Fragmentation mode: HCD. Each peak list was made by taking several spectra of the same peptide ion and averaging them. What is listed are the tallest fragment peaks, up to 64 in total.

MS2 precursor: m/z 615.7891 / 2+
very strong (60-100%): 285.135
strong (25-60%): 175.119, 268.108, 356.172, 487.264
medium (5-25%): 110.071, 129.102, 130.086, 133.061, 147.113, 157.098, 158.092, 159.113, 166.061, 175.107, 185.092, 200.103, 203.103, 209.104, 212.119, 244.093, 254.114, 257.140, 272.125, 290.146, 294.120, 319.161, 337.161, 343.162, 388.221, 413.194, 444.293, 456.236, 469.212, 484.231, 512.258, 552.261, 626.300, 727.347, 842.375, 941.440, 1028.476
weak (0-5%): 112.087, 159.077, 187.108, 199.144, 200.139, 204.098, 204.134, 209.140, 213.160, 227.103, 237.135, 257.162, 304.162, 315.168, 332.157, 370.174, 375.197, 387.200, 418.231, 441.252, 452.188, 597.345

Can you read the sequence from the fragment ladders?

Precursor record: m/z 615.7891 | charge 2+ | neutral mass 1229.564 Da.

y ions in order from the C-terminus, measured from water plus a proton (19.018):
y1 175.119: +156.101 = R
y2 304.162: +129.043 = E
y3 375.197: +71.035 = A
y4 512.258: +137.061 = H
y5 626.300: +114.042 = N
y6 727.347: +101.047 = T
y7 842.375: +115.028 = D
y8 941.440: +99.065 = V
y9 1028.476: +87.036 = S
Intact peptide (MH+) less the final y ion: 202.09 = tentatively A + M, or C + V, or T + T, order unknown

Together the steps give (202.09 Da)SVDTNHAER, with each open stretch written as its mass.

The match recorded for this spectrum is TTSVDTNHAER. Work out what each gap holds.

202.09 = TT (calculated 202.095)
Peptide mass: 1229.564 Da (calculated).

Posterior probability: 99%
Peak identities: 110.07 imm H, 112.09 imm R-NH3, 158.09 y1-NH3, 175.11 a2, 175.12 y1, 185.09 b2-H2O, 203.10 b2, 272.13 b3-H2O, 304.16 y2, 375.20 y3, 452.19 internal-NHAE, 512.26 y4, 626.30 y5, 727.35 y6, 842.38 y7, 941.44 y8, 1028.48 y9